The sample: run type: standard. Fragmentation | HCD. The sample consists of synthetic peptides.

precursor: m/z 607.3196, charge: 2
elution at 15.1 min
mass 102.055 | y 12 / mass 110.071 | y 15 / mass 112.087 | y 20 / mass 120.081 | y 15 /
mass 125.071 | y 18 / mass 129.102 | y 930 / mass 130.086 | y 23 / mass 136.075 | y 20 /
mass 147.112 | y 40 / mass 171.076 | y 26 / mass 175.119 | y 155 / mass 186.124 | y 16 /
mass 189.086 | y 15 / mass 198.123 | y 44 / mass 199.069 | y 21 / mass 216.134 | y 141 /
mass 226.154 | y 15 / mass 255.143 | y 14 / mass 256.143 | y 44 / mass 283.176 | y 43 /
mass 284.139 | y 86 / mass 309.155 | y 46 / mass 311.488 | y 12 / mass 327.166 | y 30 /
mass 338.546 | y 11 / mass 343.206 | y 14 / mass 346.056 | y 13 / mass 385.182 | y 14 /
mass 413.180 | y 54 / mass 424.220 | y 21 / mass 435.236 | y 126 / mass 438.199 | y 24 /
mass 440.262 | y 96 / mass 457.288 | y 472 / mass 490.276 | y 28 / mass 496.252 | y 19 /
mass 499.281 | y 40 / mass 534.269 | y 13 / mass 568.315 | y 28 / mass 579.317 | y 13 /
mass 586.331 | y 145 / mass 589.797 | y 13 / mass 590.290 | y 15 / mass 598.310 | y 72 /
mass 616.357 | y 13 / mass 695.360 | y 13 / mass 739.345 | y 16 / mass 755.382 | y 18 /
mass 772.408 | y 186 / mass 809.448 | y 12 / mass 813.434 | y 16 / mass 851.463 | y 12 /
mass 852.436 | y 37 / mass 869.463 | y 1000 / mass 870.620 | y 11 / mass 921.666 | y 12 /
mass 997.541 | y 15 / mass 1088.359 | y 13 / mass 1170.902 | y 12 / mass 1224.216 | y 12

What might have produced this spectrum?
ESKPWEPGKR
Confidence: 0.99

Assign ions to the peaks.
869.463 y7 | 457.288 y4 | 772.408 y6 | 175.119 y1 | 586.331 y5 | 216.134 SK internal | 435.236 y7++ | 440.262 y4-NH3 | 284.139 PW internal | 598.310 prec-H2O++ | 413.180 PWE internal | 198.123 SK-H2O internal | 256.143 PW-CO internal | 283.176 PGK internal | 499.281 y8++ | 852.436 y7-NH3 | 327.166 b3-H2O | 490.276 y8-H2O++ | 568.315 y5-H2O | 424.220 b4-H2O | 199.069 b2-H2O | 112.087 imm R-NH3 | 755.382 y6-NH3 | 739.345 b6-H2O | 186.124 GK internal | 189.086 a2 | 226.154 KP internal | 343.206 y3-NH3 | 102.055 a1

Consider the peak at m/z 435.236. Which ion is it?
The peak at m/z 435.236 is the ion y7++, which here means the last 7 residues (PWEPGKR), charge 2+.